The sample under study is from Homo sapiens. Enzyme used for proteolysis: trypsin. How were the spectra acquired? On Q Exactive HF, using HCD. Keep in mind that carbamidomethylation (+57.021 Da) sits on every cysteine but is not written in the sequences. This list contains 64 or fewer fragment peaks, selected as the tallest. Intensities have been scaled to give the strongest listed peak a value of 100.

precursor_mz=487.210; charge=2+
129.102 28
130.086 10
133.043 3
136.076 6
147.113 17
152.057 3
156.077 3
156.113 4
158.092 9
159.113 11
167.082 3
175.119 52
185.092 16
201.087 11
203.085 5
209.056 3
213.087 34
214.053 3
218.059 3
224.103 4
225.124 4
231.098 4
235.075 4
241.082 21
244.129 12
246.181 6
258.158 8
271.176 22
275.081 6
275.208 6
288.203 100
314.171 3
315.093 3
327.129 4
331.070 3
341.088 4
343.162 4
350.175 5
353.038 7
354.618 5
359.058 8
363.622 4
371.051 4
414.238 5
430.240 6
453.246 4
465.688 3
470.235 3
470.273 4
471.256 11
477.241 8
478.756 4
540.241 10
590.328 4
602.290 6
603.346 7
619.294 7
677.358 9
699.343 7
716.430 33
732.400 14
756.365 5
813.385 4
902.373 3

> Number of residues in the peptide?
Its length is 10 residues.

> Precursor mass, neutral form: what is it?
972.405 Da; that is (m/z − 1.00728) times 2.

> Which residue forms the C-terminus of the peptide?
The residue is arginine (R).

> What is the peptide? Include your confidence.
CGGPGDASPR
P(correct): 0.99
Not ruled out: -

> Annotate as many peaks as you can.
133.043 a(1), 158.092 y(1)-NH3, 175.119 y(1), 218.059 b(2), 275.081 b(3), 350.175 y(7)++, 430.240 y(4), 602.290 y(6), 699.343 y(7), 756.365 y(8), 813.385 y(9)